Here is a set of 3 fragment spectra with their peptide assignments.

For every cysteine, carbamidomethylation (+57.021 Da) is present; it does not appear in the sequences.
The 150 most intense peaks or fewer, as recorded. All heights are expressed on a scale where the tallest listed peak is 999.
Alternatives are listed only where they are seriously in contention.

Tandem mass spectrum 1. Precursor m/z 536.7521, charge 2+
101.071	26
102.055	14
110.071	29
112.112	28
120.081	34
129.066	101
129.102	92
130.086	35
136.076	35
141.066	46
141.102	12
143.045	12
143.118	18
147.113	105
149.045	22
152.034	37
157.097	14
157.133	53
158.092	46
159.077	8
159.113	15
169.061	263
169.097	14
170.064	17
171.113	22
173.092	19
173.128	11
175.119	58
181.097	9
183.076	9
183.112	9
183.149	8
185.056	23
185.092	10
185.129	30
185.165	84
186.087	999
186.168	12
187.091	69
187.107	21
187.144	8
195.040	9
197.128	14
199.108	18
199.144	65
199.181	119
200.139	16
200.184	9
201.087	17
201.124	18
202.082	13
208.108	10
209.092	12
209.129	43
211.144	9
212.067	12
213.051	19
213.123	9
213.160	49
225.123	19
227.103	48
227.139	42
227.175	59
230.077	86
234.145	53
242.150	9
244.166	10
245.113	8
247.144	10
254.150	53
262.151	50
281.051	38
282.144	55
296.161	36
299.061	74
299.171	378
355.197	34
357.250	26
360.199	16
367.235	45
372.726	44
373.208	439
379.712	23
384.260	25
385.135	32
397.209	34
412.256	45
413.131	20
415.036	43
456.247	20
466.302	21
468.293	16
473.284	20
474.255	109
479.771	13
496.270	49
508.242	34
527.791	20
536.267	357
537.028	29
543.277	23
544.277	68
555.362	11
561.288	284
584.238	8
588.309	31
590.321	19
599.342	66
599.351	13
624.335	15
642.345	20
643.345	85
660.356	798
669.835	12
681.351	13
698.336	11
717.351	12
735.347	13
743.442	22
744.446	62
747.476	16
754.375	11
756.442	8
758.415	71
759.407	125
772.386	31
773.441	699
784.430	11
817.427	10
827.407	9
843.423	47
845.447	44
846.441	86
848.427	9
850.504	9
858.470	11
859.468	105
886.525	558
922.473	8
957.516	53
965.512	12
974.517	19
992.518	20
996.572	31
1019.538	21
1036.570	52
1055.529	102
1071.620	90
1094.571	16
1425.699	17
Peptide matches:
- DNAEVFYSK (prob. 90%)
Elemental formula: C48H69N11O17 | Intensity explained: 8% | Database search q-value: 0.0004
Annotation: 147.11: y1 | 129.10: y1-H2O | 230.08: b2 | 643.35: y5 | 544.28: y4 | 234.15: y2 | 843.42: y7 | 136.08: imm. Y | 130.09: y1-NH3 | 120.08: imm. F | 397.21: y3 | 772.39: y6 | 413.13: b4-NH3 | 213.05: b2-NH3 | 102.06: imm. E | 202.08: a2 | 212.07: b2-H2O | 754.38: y6-H2O

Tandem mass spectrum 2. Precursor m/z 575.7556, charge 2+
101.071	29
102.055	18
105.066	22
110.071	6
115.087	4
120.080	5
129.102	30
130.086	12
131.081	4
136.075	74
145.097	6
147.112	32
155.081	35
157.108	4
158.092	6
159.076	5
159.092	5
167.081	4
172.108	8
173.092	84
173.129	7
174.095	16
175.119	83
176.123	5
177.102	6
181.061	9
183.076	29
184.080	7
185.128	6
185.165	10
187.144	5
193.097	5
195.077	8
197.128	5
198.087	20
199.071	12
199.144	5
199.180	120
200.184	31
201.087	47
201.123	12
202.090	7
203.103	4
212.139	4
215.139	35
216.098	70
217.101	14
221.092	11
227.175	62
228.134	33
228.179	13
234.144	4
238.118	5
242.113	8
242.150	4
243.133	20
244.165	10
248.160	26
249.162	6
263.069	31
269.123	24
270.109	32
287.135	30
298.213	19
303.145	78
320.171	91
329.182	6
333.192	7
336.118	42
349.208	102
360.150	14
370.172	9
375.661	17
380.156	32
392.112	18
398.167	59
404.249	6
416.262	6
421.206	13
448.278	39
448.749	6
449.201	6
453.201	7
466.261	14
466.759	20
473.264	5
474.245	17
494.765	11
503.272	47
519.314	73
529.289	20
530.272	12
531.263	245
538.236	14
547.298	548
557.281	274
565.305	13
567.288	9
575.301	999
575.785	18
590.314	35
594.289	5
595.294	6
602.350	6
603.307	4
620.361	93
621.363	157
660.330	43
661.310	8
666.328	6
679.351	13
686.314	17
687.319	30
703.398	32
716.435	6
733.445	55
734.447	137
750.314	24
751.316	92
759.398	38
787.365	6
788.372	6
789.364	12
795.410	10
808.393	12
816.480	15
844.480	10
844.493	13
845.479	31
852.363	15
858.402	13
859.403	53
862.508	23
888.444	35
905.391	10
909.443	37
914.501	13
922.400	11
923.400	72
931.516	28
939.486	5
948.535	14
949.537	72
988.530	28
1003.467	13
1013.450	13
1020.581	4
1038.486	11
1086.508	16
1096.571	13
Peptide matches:
- M[Oxidation]DEVEDQLR (prob. 90%)
Elemental formula: C45H75N13O20S | Intensity explained: 6% | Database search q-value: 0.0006
Annotation: 175.12: y1 | 660.33: y5 | 759.40: y6 | 888.44: y7 | 263.07: b2 | 101.07: imm. Q | 392.11: b3 | 102.06: imm. E | 1003.47: y8 | 199.07: b2-CH4SO | 416.26: y3 | 158.09: y1-NH3 | 176.12: y1 13C | 157.11: y1-H2O

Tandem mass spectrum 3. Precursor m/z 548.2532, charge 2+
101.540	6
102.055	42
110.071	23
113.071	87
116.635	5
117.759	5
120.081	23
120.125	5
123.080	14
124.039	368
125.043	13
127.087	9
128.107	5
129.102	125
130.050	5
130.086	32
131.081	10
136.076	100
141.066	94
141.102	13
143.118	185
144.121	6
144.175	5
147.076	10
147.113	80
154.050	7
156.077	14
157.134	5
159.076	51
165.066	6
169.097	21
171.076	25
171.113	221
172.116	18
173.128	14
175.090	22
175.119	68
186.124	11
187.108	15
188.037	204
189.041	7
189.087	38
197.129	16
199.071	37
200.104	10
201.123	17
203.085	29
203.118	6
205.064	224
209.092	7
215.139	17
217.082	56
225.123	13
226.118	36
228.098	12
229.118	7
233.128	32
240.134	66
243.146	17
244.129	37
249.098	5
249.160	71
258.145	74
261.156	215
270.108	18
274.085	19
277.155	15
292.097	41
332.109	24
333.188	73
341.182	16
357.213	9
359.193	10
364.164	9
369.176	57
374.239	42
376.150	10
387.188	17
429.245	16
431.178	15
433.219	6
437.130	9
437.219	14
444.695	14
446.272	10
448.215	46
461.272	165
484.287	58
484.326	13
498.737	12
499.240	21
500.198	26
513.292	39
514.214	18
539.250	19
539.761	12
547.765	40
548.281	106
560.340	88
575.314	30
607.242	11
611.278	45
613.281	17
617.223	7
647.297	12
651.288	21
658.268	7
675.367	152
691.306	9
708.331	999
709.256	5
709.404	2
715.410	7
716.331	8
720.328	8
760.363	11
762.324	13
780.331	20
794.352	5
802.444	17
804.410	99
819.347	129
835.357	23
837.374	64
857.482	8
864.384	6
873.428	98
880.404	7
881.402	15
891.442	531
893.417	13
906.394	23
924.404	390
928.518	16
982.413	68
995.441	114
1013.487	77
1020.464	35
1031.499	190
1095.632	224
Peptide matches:
- GM[Oxidation]SEDVSINK (prob. 99%)
Elemental formula: C43H74N12O19S | Intensity explained: 30% | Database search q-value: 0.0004
Annotation: 891.44: y8 | 205.06: b2 | 261.16: y2 | 461.27: y4 | 675.37: y6 | 129.10: y1-H2O | 804.41: y7 | 873.43: y8-H2O | 141.07: b2-CH4SO | 560.34: y5 | 147.11: y1 | 374.24: y3 | 102.06: imm. E | 292.10: b3 | 244.13: y2-NH3 | 1020.46: y9-H2O | 130.09: y1-NH3 | 332.11: internal SED | 835.36: b8 | 274.09: b3-H2O | 539.25: precursor-H2O++ | 243.15: y2-H2O | 431.18: internal SEDV | 437.22: y8-H2O++ | 228.10: b3-CH4SO | 357.21: y3-NH3 | 617.22: b6-H2O | 658.27: b7-CH4SO

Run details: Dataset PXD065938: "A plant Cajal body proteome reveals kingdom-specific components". Sample origin: Nicotiana benthamiana. Proteins were subjected to digestion with trypsin. Fragments with a clear isotope pattern were recalculated as singly charged ions.